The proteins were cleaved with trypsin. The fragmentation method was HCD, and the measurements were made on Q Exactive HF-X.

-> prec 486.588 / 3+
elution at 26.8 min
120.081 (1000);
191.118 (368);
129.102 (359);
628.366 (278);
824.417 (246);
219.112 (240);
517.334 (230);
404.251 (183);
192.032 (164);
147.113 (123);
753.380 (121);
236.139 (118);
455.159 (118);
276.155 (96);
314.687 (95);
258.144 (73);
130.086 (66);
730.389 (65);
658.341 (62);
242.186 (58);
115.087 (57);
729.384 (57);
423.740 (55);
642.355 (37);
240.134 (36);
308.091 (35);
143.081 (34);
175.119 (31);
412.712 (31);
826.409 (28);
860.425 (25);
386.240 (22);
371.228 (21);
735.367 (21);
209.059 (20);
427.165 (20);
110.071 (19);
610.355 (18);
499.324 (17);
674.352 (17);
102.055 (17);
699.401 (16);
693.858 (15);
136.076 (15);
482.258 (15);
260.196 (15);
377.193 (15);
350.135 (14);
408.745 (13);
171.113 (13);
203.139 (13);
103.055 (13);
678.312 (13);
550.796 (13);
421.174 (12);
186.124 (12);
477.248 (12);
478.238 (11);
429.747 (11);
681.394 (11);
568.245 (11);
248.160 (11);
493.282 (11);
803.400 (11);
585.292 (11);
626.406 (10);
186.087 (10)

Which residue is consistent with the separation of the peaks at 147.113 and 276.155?
Observed difference: 129.042. Matching residue: glutamate (E). Residue mass: 129.043.

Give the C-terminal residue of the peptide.
Residue: lysine (K).

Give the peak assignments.
147.113 y1 +K, 276.155 y2 +E, 493.282 y8++, 550.796 y9++ +D, 658.341 y11++ +SQ, 693.858 y12++ +A, 143.081 b2 +AA, 129.102 y1-H2O, 130.086 y1-NH3, 258.144 y2-H2O, 371.228 y3-H2O, 115.087 a2, 102.055 immonium E, 110.071 immonium H, 120.081 immonium F

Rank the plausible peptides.
AASQDHVRGFLEK 99%

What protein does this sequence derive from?
Nitric oxide synthase-interacting protein (NOSIP, Q9Y314), residues 105 to 117.

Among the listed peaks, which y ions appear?
y1, y2, y8, y9, y11 and y12.